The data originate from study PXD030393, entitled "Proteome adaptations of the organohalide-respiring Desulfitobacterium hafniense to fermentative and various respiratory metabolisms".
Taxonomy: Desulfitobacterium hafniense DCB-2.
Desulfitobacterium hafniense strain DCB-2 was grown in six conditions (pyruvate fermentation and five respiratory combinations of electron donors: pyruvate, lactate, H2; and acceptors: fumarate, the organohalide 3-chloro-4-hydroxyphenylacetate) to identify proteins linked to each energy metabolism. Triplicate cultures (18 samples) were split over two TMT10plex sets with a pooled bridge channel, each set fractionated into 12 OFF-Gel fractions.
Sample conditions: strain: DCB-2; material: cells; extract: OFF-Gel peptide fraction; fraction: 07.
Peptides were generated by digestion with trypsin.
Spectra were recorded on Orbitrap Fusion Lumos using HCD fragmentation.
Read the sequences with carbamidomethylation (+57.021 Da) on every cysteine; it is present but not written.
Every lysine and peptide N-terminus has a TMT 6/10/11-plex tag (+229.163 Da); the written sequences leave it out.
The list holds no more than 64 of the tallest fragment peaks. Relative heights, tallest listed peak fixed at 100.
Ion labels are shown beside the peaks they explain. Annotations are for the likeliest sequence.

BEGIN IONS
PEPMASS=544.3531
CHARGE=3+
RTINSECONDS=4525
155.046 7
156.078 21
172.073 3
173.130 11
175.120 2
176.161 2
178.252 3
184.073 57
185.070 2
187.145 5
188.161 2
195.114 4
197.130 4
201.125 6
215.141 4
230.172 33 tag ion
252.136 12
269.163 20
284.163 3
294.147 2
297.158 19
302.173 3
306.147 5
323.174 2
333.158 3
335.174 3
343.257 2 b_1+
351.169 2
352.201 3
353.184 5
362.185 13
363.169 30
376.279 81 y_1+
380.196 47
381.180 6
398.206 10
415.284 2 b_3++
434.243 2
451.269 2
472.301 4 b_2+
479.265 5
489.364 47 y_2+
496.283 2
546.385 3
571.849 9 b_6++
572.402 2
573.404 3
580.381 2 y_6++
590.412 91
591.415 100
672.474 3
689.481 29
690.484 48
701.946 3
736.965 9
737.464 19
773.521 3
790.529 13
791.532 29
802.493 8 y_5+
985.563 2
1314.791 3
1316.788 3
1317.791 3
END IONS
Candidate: LEKPTDLK - favoured / LEKPDTLK - outside chance